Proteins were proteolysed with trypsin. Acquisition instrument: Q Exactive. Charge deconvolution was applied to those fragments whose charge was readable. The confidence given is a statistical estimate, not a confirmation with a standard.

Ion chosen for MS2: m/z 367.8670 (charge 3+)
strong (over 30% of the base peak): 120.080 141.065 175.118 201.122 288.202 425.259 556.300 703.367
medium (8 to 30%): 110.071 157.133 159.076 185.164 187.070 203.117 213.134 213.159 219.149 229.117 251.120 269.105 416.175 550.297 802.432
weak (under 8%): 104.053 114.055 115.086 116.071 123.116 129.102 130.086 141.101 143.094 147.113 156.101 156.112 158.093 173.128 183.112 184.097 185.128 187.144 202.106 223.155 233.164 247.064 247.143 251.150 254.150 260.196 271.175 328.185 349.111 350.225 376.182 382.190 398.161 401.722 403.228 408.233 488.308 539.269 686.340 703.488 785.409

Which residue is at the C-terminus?
The residue is arginine (R).

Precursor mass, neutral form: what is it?
1100.579 Da, from (m/z − 1.00728) × 3.

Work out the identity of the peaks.
175.118 → y1 +R
288.202 → y2 +L
425.259 → y3 +H
213.134 → y3^2
556.300 → y4 +M
703.367 → y5 +F
802.432 → y6 +V
401.722 → y6^2
187.070 → b2 +AD
158.093 → y1-NH3
271.175 → y2-NH3
408.233 → y3-NH3
539.269 → y4-NH3
686.340 → y5-NH3
785.409 → y6-NH3
159.076 → a2
185.164 → int(IV-CO)
201.122 → int(DI-CO)
213.159 → int(IV)
219.149 → int(VF-CO)
223.155 → int(HL-CO)
229.117 → int(DI)
247.143 → int(VF)
251.150 → int(HL)
269.105 → int(MH)
328.185 → int(DIV)
382.190 → int(MHL)
416.175 → int(FMH)
104.053 → immonium M
110.071 → immonium H
120.080 → immonium F

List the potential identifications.
#1 ADIVFMHLR (high)

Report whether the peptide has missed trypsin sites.
Count: 0.